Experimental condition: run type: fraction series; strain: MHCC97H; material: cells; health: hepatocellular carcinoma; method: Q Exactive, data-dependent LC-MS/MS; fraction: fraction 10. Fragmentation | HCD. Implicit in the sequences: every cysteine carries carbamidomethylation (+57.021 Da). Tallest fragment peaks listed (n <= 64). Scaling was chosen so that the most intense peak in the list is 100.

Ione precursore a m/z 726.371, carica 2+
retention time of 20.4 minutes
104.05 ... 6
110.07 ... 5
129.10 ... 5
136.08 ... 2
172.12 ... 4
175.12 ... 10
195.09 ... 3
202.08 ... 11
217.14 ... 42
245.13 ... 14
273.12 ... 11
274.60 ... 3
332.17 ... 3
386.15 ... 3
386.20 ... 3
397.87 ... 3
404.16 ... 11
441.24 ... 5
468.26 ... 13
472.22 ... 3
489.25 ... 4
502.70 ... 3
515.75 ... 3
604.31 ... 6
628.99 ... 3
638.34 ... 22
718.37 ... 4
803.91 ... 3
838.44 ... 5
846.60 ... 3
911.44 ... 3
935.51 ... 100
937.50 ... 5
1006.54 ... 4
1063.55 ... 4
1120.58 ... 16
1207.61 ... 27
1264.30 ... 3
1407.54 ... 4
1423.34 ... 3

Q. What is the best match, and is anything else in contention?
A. MLSGGAPLSPQTHR (prob. 0.90)

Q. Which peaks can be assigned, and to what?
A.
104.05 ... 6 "M immonium"
110.07 ... 5 "H immonium"
129.10 ... 5 "unknown"
136.08 ... 2 "unknown"
172.12 ... 4 "unknown"
175.12 ... 10 "y(1)"
195.09 ... 3 "unknown"
202.08 ... 11 "int(SGG)"
217.14 ... 42 "a(2)"
245.13 ... 14 "b(2)"
273.12 ... 11 "int(SGGA)"
274.60 ... 3 "unknown"
332.17 ... 3 "b(3)"
386.15 ... 3 "unknown"
386.20 ... 3 "unknown"
397.87 ... 3 "unknown"
404.16 ... 11 "unknown"
441.24 ... 5 "unknown"
468.26 ... 13 "y(8)^2"
472.22 ... 3 "unknown"
489.25 ... 4 "unknown"
502.70 ... 3 "unknown"
515.75 ... 3 "unknown"
604.31 ... 6 "y(12)^2"
628.99 ... 3 "unknown"
638.34 ... 22 "y(5)"
718.37 ... 4 "unknown"
803.91 ... 3 "unknown"
838.44 ... 5 "unknown"
846.60 ... 3 "unknown"
911.44 ... 3 "unknown"
935.51 ... 100 "y(8)"
937.50 ... 5 "unknown"
1006.54 ... 4 "y(9)"
1063.55 ... 4 "y(10)"
1120.58 ... 16 "y(11)"
1207.61 ... 27 "y(12)"
1264.30 ... 3 "unknown"
1407.54 ... 4 "unknown"
1423.34 ... 3 "unknown"